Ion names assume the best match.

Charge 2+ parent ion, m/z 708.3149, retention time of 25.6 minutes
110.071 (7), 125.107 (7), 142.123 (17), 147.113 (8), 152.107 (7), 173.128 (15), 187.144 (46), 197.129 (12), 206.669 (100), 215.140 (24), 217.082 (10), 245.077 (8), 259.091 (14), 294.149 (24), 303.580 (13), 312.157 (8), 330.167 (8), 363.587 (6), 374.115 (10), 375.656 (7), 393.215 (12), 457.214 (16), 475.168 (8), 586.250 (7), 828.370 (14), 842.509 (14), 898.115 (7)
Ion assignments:
y1 +K	147.11
y2 +M[Oxidation]	294.15
y3 +Y	457.21
y4 +E	586.25
b2 +LT	215.14
b3 +D	330.17
y3-CH4SO	393.22
b2-H2O	197.13
b3-H2O	312.16
a2	187.14
internal TDEE	475.17
Candidate sequences: {"LTDEEIEEYM[Oxidation]K": 0.99}
Calculated mass: 1414.6174 Da; Precursor mass error: -1.5 ppm; Share of listed intensity explained: 41%; Bond coverage: 6 of 10; Measured neutral mass: 1414.615 Da

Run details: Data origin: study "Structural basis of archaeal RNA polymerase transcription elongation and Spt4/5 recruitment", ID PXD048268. Species of origin: Pyrococcus furiosus. Experimental condition: material: His-tag affinity eluate from cell lysate; genotype: His-tagged rpoD (RNA polymerase subunit D); treatment: pulldown bait: His-tagged RNA polymerase; time: 12 hours growth; medium: half-strength SME with yeast extract, peptone, pyruvate; setting: 95 °C, anaerobic. Protease for the digest: trypsin. The instrument was Q Exactive HF.